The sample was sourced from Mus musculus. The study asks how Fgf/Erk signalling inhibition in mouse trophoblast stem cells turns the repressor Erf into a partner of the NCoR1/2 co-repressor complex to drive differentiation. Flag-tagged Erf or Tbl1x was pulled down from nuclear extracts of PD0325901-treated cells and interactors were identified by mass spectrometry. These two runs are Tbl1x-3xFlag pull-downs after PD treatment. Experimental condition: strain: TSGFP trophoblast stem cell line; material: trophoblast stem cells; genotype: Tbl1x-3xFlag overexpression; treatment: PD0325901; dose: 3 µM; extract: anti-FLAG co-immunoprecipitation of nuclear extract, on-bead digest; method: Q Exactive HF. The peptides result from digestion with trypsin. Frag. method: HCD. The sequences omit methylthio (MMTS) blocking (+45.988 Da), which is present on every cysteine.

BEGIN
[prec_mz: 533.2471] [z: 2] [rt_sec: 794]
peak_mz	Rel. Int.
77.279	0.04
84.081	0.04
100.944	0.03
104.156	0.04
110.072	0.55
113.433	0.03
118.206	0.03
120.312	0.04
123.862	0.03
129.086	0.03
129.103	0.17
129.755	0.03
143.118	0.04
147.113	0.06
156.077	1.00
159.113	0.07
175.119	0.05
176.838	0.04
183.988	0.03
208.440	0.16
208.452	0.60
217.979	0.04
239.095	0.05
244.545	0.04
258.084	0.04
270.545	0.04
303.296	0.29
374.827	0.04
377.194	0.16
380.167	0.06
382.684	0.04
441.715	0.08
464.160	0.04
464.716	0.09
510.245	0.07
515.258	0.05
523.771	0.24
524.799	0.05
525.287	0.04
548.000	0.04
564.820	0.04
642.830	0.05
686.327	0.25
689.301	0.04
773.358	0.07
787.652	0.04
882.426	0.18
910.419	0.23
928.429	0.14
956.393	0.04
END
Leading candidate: YGRPPDSHH (90%)
Modifications: none
Theoretical neutral mass: 1064.4788 Da
Backbone bonds with an ion: 4 of 8
Protein: Serine/arginine-rich splicing factor 2 (Srsf2, Q62093)
Location: 92-100
Observed mass: 1064.480 Da
Stretches of unproven order: Y1-R3, P4-D6
Identified fragments: 156.077 (y1), 380.167 (y3), 689.301 (y6), 377.194 (b3), 686.327 (b6), 773.358 (b7), 910.419 (b8), 239.095 (y4-H2O²⁺), 882.426 (a8), 110.072 (imm H)